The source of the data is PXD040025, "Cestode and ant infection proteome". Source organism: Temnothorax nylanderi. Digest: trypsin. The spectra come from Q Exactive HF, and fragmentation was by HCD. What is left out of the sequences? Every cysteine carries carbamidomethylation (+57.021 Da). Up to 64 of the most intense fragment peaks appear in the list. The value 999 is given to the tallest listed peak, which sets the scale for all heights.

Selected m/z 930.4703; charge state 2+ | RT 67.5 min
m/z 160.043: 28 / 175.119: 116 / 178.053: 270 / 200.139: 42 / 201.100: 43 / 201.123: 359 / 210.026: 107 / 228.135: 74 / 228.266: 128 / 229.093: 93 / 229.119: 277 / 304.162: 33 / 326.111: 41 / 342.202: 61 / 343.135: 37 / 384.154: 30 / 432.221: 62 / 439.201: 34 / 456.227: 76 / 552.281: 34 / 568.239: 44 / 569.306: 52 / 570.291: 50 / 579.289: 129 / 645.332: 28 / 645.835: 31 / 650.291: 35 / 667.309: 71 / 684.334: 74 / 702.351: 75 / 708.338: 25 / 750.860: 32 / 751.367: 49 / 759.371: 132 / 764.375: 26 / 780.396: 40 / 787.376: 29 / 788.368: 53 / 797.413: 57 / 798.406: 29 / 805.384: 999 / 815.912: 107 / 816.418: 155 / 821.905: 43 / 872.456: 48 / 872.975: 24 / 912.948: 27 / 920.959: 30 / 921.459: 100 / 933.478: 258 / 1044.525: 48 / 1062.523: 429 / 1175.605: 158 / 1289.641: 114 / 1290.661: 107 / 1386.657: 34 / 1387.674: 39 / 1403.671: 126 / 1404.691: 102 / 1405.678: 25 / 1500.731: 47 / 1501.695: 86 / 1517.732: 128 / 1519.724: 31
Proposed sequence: DILNNNIEKPEFQER selected as M+1 (90%)
Elemental formula: C80H127N23O28; Cleavages seen: 14 of 14; Precursor neutral mass: 1858.926 Da (M+1 peak)
Labelled peaks:
y1: 175.119
LN-CO internal: 200.139
NN-CO internal: 201.100
a2: 201.123
LN internal: 228.135
NN internal: 229.093
b2: 229.119
y2: 304.162
b3: 342.202
NNN internal: 343.135
y3: 432.221
b5-H2O: 552.281
b5: 570.291
y4: 579.289
y10++: 645.332
y10++ M+1: 645.835
b6-NH3: 667.309
b6: 684.334
y11++: 702.351
y5: 708.338
y12-NH3++: 750.860
y12-NH3++ M+1: 751.367
y12++: 759.371
b7-NH3: 780.396
y6-H2O: 787.376
b7: 797.413
y6: 805.384
y13++: 815.912
y13++ M+1: 816.418
y14++: 872.456
prec-H2O++: 920.959
prec-NH3++: 921.459
y7: 933.478
y8: 1062.523
y9: 1175.605
y10: 1289.641
y11-NH3: 1386.657
y12: 1517.732